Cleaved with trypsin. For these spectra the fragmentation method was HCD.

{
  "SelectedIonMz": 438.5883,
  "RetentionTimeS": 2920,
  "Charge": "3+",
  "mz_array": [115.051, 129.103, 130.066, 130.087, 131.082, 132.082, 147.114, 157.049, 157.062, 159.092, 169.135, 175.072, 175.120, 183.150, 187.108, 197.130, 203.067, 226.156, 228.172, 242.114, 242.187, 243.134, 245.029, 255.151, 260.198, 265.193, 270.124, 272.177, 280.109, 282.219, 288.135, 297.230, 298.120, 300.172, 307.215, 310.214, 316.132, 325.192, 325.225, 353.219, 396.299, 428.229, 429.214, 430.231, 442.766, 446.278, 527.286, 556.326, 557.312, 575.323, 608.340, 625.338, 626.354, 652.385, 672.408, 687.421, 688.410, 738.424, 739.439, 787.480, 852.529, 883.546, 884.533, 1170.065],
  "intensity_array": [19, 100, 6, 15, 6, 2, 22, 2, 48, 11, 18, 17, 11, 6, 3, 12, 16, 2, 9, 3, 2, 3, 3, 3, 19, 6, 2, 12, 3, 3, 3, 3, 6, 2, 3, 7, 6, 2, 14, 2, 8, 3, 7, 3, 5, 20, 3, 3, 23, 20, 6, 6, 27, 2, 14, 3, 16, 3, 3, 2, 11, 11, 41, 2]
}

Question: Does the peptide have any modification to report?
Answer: Yes, this peptide carries deamidation on Q8.

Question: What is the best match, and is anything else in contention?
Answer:
  SDVKPVIQ(+0.98)WLK 99%

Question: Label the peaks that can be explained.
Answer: 129.10 = y1-H2O, 130.09 = y1-NH3, 147.11 = y1, 159.09 = imm. W, 175.07 = a2, 203.07 = b2, 242.19 = y2-H2O, 260.20 = y2, 310.21 = int. PVI, 325.23 = int. VKP, 429.21 = int. IQ(+0.98)W, 430.23 = b4, 442.77 = y7++, 446.28 = y3, 527.29 = b5, 557.31 = y4-H2O, 575.32 = y4, 608.34 = b6-H2O, 625.34 = int. PVIQ(+0.98)W, 626.35 = b6, 688.41 = y5, 738.42 = int. PVIQ(+0.98)WL, 739.44 = b7, 787.48 = y6, 884.53 = y7

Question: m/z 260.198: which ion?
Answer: The signal at m/z 260.198 corresponds to y2, namely the last 2 residues (LK), charge 1+.